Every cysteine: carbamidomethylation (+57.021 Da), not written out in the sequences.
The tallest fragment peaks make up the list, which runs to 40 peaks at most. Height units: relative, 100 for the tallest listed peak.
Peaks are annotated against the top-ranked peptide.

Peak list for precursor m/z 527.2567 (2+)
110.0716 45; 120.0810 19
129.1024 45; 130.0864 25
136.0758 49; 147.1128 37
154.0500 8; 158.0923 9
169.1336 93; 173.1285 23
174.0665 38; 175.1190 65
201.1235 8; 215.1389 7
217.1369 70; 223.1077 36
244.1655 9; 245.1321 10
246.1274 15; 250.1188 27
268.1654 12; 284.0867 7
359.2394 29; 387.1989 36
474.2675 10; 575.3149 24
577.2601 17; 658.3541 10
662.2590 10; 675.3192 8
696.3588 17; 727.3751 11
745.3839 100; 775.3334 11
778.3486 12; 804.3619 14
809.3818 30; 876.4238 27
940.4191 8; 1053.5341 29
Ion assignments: y1-NH3 at 158.09 | y1 at 175.12 | a2 at 217.14 | b2 at 245.13 | y3 at 359.24 | y4 at 474.27 | y5 at 575.31 | y6-CH4SO at 658.35 | y7-CH4SO at 745.38 | y7 at 809.38 | y8-CH4SO at 876.42 | y8 at 940.42
Assignment: IMSM(ox)TDLAR, probability 99%
Modified residues: oxidation on M4
Calculated mass: 1052.4995 Da
Precursor mass error: -0.6 ppm
Matched intensity: 37%
Bond coverage: 6 of 8
Neutral mass: 1052.499 Da
Order not shown by the fragments: S3-M4, L7-A8

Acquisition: Species listed for the study: Spodoptera frugiperda and Trichoplusia ni. The sample: strain: Sf21; material: cells; extract: tryptic peptides, high pH reversed-phase prefractionated; method: MaxQuant Andromeda peak list, HCD FTMS. The proteins were cleaved with trypsin. These are deconvoluted peaks, so an ion of higher charge, the precursor included, can appear at its 1+ m/z.